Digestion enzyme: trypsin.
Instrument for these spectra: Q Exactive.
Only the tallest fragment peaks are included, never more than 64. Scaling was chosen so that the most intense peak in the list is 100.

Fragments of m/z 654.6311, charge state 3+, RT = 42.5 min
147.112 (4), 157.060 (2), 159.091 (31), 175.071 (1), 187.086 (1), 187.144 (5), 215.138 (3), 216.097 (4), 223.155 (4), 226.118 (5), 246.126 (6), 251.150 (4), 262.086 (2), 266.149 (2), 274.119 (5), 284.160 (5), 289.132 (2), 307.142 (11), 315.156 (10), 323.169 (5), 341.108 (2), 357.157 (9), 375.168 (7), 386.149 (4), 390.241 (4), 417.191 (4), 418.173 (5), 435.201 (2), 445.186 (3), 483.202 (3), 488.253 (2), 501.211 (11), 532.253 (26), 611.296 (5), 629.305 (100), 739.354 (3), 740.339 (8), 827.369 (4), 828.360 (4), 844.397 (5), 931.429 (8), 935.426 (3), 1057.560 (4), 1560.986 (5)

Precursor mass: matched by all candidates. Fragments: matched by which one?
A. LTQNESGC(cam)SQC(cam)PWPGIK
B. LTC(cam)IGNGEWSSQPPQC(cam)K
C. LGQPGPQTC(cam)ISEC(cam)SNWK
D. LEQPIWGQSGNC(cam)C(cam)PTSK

B, peptide LTC(cam)IGNGEWSSQPPQC(cam)K.

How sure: very high, 99%
Identified fragments: y1 (147.112), internal-SS-H2O (157.060), Imm-W (159.091), internal-SS (175.071), a2 (187.144), b2 (215.138), internal-SQ (216.097), internal-QP (226.118), internal-C(cam)I-CO (246.126), internal-TC(cam) (262.086), internal-C(cam)I (274.119), y2-H2O (289.132), y2 (307.142), y5++ (315.156), internal-QPP (323.169), b3-H2O (357.157), b3 (375.168), internal-PQC(cam) (386.149), y3-H2O (417.191), y3-NH3 (418.173), y3 (435.201), internal-C(cam)IGN (445.186), internal-PPQC(cam) (483.202), b4 (488.253), y4 (532.253), y5 (629.305), y6-NH3 (740.339), b8-H2O (827.369), b8-NH3 (828.360), y7 (844.397), y8 (931.429)